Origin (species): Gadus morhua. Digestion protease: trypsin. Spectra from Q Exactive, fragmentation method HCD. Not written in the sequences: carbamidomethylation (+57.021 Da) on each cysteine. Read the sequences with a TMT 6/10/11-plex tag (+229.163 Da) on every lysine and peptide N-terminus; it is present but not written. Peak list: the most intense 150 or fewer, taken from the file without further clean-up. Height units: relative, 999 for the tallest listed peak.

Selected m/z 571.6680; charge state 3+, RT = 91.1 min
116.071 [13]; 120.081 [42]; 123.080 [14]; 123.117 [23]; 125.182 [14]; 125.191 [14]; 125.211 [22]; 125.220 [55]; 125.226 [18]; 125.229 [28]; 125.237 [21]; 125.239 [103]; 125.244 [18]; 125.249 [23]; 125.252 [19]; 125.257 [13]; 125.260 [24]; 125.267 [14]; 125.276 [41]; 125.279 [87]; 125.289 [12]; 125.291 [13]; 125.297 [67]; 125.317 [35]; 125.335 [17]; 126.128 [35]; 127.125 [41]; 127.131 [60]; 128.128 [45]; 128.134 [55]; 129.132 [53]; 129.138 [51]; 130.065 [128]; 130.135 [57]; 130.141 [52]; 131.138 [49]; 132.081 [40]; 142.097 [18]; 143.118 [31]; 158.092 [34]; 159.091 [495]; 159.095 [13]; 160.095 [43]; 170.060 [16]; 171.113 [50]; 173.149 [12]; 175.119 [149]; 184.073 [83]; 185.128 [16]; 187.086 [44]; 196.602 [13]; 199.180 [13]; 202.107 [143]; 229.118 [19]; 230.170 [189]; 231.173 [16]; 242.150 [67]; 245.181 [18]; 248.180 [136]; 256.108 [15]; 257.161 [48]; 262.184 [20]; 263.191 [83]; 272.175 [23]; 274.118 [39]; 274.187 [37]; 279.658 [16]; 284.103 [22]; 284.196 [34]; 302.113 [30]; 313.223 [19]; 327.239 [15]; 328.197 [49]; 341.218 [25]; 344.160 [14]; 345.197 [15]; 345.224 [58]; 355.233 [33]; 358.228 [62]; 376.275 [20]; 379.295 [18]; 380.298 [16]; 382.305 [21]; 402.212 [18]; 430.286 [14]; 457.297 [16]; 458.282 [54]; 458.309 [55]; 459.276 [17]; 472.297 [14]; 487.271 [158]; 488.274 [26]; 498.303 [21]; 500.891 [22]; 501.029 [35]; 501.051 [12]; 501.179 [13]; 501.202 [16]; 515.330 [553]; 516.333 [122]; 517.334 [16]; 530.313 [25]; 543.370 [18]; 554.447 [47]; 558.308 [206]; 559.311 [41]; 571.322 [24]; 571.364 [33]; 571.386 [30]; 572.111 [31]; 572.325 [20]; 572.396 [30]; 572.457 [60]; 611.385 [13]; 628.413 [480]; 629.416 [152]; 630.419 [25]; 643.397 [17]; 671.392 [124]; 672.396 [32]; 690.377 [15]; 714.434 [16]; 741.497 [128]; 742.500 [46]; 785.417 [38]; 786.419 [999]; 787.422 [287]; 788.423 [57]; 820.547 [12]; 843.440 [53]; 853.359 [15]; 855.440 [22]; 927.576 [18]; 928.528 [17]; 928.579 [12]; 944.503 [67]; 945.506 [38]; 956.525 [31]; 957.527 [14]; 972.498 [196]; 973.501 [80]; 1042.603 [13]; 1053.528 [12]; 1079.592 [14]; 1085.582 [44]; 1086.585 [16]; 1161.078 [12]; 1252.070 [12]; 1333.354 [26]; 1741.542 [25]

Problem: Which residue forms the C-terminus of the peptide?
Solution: R (arginine).

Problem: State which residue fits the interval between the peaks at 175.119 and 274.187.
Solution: The gap equals 99.068 and corresponds to valine (V), which has a residue mass of 99.068.

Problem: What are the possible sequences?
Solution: {"QEALDWLLGLAVR": 0.99}

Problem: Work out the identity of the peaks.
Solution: 126.128 reporter; 127.125 reporter; 127.131 reporter; 128.128 reporter; 128.134 reporter; 129.132 reporter; 129.138 reporter; 130.135 reporter; 130.141 reporter; 131.138 reporter; 143.118 int LG-CO; 158.092 y1-NH3; 159.091 immonium W; 160.095 immonium W iso1; 171.113 int LG; 175.119 y1; 185.128 int AL; 229.118 int LD; 230.170 cleaved tag; 231.173 cleaved tag iso1; 242.150 int GLA; 257.161 y2-NH3; 274.118 int DW-CO; 274.187 y2; 284.196 int LLG; 302.113 int DW; 328.197 y3-NH3; 341.218 int GLAV; 345.224 y3; 355.233 int LGLA; 358.228 b1; 458.309 y4; 459.276 a2; 487.271 b2; 488.274 b2 iso1; 498.303 y5-NH3; 515.330 y5; 516.333 y5 iso1; 517.334 y5 iso2; 530.313 a3; 558.308 b3; 559.311 b3 iso1; 611.385 y6-NH3; 628.413 y6; 629.416 y6 iso1; 630.419 y6 iso2; 643.397 a4; 671.392 b4; 672.396 b4 iso1; 741.497 y7; 742.500 y7 iso1; 786.419 b5; 787.422 b5 iso1; 788.423 b5 iso2; 927.576 y8; 928.579 y8 iso1; 944.503 a6; 945.506 a6 iso1; 972.498 b6; 973.501 b6 iso1; 1042.603 y9; 1085.582 b7; 1086.585 b7 iso1

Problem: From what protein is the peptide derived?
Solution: RNA transcription, translation and transport factor protein (A0A8C4YTQ7), residues 153 to 165; number of other genes with the same peptide: 3.

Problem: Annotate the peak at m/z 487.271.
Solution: Ion: b2. m/z: 487.271. Corresponds to the first 2 residues (QE), charge 1+.

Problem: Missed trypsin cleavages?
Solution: No missed cleavages.